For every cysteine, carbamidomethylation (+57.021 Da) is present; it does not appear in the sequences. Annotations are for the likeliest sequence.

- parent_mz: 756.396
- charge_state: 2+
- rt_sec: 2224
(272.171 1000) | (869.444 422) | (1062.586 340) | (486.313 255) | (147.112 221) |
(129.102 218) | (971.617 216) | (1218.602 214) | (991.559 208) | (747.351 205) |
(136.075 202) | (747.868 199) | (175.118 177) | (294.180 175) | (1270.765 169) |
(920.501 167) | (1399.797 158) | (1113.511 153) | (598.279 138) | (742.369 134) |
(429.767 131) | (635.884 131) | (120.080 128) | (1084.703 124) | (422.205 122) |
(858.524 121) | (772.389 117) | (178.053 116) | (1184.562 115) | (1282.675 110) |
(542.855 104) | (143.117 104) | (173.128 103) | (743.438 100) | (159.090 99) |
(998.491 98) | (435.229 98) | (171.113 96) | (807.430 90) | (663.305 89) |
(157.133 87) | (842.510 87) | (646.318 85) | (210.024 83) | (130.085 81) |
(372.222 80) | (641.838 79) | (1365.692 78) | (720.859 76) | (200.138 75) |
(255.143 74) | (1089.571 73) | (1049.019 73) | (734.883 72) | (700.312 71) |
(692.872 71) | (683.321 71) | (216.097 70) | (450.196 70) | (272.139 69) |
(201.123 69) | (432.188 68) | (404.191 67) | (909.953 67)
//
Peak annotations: 120.080 imm F | 129.102 y1-H2O | 130.085 y1-NH3 | 136.075 imm Y | 147.112 y1 | 216.097 int(GTG) | 294.180 y2 | 432.188 b5-H2O | 450.196 b5 | 641.838 y11^2 | 747.868 p-NH3^2 | 807.430 y6 | 991.559 y8 | 1062.586 y9 | 1089.571 b11 | 1218.602 b12 | 1282.675 y11
Best candidate: AGTGYAAIDRLEFK
P(correct): 99%
Modifications: none
Calculated mass: 1510.7780 Da
Bond coverage: 7 of 13
Measured neutral mass: 1510.777 Da
Residues whose order the peaks leave open: A1-T3, G4-Y5, A7-I8, D9-L11

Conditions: Proteins were digested with trypsin. Instrument: LTQ Orbitrap Elite (fragmentation by HCD).